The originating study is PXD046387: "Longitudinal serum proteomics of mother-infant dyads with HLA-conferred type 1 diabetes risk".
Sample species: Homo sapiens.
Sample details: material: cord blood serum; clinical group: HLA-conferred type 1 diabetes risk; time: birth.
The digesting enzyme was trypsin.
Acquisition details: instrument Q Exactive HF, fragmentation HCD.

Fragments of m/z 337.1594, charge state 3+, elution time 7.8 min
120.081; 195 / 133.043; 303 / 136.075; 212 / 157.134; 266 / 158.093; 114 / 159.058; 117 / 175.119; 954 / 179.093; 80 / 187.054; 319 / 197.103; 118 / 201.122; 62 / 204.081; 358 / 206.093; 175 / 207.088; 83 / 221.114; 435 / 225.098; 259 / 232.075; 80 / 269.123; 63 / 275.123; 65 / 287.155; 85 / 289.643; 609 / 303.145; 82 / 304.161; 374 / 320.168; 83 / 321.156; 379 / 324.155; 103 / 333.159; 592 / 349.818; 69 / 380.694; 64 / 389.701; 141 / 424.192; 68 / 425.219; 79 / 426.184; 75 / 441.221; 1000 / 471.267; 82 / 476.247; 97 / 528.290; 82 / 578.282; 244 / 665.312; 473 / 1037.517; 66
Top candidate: C(cam)ALSHHER - 99%
Chemical formula: C40H64N16O13S
Theoretical neutral mass: 1008.4559 Da
Intensity explained: 72%
Backbone bonds with an ion: 7 of 7
From protein: Serotransferrin (TF, P02787)
Protein positions: 364-371
Taxon: Homo sapiens
Neutral mass: 1008.456 Da
Peptide ends: one end was not made by the enzyme
Residues the ladder does not order: none
Peak identities:
y1 175.119
y2 304.161
y3 441.221
y3 2+ 221.114
y4 578.282
y4 2+ 289.643
y5 665.312
y5 2+ 333.159
y6 2+ 389.701
y7 2+ 425.219
b2 232.075
y1-NH3 158.093
y3-NH3 424.192
y5-H2O 2+ 324.155
y6-H2O 2+ 380.694
a1 133.043
a2 204.081
int(SH-CO) 197.103
int(LS) 201.122
int(SH-H2O) 207.088
int(SH) 225.098
int(HH) 275.123